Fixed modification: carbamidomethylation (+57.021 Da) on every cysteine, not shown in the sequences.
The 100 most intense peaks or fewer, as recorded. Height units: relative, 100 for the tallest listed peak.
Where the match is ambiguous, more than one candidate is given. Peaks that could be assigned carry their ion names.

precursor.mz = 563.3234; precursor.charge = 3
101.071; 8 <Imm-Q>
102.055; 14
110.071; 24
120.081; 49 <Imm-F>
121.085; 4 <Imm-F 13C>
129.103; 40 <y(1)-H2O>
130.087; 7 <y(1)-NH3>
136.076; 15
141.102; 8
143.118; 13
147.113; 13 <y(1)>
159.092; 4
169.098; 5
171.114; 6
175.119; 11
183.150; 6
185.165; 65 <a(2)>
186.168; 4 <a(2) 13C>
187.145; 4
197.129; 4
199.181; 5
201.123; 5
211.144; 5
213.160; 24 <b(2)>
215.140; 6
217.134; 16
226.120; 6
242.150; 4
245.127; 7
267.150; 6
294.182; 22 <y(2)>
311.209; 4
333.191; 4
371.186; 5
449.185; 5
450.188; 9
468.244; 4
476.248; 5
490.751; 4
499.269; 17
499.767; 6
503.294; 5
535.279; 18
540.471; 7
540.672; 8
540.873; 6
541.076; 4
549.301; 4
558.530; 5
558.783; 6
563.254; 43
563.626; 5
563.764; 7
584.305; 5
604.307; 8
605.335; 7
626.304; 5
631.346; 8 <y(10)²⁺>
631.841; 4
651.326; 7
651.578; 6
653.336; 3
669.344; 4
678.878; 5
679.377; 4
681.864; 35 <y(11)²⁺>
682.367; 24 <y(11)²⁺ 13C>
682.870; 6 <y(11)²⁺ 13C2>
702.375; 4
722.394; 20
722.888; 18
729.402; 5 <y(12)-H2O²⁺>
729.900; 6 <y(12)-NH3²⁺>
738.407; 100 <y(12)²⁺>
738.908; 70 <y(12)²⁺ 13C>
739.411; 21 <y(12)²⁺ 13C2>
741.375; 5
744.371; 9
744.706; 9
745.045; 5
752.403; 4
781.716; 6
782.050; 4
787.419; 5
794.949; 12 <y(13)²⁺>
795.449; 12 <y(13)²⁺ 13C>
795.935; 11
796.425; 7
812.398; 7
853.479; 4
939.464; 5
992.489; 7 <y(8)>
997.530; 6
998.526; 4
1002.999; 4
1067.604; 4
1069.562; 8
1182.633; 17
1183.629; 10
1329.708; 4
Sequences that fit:
  VIITLRPLNMQDFK: 99%
Elemental formula: C77H130N20O20S
Matched intensity: 48%
Backbone bonds with an ion: 7 of 13
Observed mass: 1686.948 Da
Residues whose order the peaks leave open: L5-R6, P7-D12

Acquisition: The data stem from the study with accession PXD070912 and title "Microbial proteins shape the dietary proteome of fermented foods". Sample conditions: material: tempeh; extract: SDS lysate, S-Trap tryptic peptides. Digestion enzyme: trypsin. Spectra were acquired by HCD fragmentation; the instrument was Orbitrap Exploris 480.